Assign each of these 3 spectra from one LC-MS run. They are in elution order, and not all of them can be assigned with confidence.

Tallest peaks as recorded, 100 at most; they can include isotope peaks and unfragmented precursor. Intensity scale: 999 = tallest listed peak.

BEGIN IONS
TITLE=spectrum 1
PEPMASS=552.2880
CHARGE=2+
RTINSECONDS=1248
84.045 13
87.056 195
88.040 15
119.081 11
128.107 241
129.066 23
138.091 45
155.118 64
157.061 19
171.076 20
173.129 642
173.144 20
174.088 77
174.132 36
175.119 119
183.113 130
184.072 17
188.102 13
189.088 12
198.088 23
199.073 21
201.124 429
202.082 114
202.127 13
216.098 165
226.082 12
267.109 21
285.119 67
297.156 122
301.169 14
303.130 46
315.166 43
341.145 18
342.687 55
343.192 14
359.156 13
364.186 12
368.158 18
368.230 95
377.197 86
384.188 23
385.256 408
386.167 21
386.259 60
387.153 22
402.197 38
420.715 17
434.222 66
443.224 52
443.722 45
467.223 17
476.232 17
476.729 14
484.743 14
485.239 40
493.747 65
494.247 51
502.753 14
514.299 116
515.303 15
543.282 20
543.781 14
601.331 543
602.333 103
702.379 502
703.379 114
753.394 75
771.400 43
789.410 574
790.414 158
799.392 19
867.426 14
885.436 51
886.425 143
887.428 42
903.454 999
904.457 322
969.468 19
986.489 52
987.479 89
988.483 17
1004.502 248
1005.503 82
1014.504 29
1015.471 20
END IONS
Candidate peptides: no reliable match

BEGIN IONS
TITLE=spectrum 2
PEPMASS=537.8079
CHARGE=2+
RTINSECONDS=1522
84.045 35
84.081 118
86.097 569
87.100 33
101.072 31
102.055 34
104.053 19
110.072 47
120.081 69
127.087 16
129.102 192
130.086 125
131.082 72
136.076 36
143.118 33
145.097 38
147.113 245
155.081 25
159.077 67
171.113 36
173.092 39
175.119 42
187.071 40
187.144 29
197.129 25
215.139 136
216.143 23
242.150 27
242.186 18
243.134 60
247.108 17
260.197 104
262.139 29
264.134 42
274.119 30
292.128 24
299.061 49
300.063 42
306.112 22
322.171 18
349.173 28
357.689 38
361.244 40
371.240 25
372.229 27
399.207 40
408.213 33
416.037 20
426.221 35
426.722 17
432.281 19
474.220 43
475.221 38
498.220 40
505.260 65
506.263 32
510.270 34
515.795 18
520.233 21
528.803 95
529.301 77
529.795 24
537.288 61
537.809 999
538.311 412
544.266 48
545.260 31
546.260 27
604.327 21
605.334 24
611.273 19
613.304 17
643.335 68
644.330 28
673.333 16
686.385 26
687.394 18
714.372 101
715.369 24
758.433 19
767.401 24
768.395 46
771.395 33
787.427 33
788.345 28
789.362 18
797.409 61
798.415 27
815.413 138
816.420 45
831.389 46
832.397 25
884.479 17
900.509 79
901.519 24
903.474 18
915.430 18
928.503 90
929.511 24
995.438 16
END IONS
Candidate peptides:
#1 RMQGAVATLK: 75%
Marked peaks: 84.045 -> Q-NH3 immonium, 84.081 -> K-NH3 immonium, 86.097 -> L/I immonium, 87.100 -> L/I immonium 13C, 101.072 -> Q immonium, 104.053 -> M immonium, 129.102 -> y(1)-H2O+, 130.086 -> y(1)-NH3+, 143.118 -> int AV-CO, 145.097 -> int AT-CO, 147.113 -> y(1)+, 155.081 -> int AT-H2O, 171.113 -> int AV, 173.092 -> int AT, 187.144 -> int TL-CO, 197.129 -> int TL-H2O, 215.139 -> int TL, 216.143 -> int TL 13C, 242.150 -> int AVA, 242.186 -> y(2)-H2O+, 260.197 -> y(2)+, 322.171 -> b(6)++, 349.173 -> b(7)-NH3++, 357.689 -> b(7)++, 361.244 -> y(3)+, 399.207 -> b(8)-H2O++, 408.213 -> b(8)++, 432.281 -> y(4)+, 528.803 -> precursor-H2O++, 529.301 -> precursor-H2O++ 13C, 537.809 -> precursor++, 538.311 -> precursor++ 13C, 544.266 -> b(5)+, 643.335 -> b(6)+, 714.372 -> b(7)+, 715.369 -> b(7)+ 13C, 787.427 -> a(8)+, 797.409 -> b(8)-H2O+, 798.415 -> b(8)-H2O+ 13C, 815.413 -> b(8)+, 816.420 -> b(8)+ 13C, 900.509 -> a(9)+, 901.519 -> a(9)+ 13C, 928.503 -> b(9)+, 929.511 -> b(9)+ 13C

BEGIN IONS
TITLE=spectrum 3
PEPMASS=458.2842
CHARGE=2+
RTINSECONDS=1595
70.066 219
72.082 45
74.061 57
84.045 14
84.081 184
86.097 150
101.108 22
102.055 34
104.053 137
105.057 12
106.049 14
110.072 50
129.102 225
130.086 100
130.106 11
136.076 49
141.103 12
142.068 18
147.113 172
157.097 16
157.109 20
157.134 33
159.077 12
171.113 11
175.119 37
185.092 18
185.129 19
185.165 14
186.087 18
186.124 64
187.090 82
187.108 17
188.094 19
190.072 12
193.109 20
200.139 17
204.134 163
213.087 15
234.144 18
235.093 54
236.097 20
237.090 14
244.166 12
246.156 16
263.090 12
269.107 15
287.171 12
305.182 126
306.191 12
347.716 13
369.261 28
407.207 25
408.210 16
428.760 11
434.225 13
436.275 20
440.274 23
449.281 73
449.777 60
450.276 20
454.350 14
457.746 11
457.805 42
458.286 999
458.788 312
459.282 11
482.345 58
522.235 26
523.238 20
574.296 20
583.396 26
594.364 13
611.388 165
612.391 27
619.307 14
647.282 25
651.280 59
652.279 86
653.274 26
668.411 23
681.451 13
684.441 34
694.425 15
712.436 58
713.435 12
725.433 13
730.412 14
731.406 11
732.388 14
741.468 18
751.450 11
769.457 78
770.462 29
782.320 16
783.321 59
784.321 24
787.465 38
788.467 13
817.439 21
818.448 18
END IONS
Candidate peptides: no reliable match

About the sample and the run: Derived from Methylocystis hydrogenophila. The study tests whether the type IIa methanotroph Methylocystis sp. strain SC2 can use hydrogen together with methane to raise biomass and protein yield. Cultures were grown at different CH4/O2 ratios with or without added H2, and their proteomes were compared by label-free proteomics. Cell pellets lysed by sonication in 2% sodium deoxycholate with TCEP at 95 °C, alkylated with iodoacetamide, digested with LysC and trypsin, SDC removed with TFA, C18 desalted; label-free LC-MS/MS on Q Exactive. Sample details: strain: SC2; material: cells. Digest: trypsin. Mass spectrometer used: Q Exactive.